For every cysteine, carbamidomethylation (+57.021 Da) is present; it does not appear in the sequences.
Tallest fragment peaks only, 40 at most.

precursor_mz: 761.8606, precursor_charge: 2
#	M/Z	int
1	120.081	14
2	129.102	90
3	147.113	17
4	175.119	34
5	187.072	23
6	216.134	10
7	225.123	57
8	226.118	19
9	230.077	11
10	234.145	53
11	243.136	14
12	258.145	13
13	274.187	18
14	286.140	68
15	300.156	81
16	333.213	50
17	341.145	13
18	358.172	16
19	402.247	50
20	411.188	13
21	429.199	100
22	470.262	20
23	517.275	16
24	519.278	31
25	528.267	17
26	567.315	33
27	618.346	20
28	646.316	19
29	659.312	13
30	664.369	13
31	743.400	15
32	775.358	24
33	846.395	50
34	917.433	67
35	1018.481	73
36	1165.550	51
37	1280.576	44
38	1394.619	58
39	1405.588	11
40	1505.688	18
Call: KNDFTAAEEDQVR (99%)
PTMs: none | Calculated monoisotopic mass: 1521.7059 Da | Mass error: +0.5 ppm | Bonds covered: 12 of 12 | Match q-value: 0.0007 | Protein match: S-phase kinase-associated protein 1 (LOC118263681, S4WXF0) | Position in protein: 141-153 | Protein's organism: Spodoptera frugiperda | Peptide ends: one end was not made by the enzyme | Residues whose order the peaks leave open: none
Assignments: 175.119 y1+, 274.187 y2+, 402.247 y3+, 517.275 y4+, 646.316 y5+, 775.358 y6+, 846.395 y7+, 917.433 y8+, 1018.481 y9+, 1165.550 y10+, 1280.576 y11+, 1394.619 y12+, 358.172 b3+, 226.118 b2-NH3+, 341.145 b3-NH3+, 659.312 b6-H2O+, 230.077 int ND, 120.081 Imm-F

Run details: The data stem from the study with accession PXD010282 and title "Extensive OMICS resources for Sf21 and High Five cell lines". The study's record names Spodoptera frugiperda and Trichoplusia ni. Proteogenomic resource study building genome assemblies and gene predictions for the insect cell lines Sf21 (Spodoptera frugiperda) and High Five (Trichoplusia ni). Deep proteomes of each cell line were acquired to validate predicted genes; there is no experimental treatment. Sample details: strain: Sf21; material: cells; extract: tryptic peptides, high pH reversed-phase prefractionated; method: MaxQuant Andromeda peak list, HCD FTMS. The proteins underwent trypsin digestion. Multiply charged fragments may be listed at their singly charged m/z, since the data were charge-deconvoluted.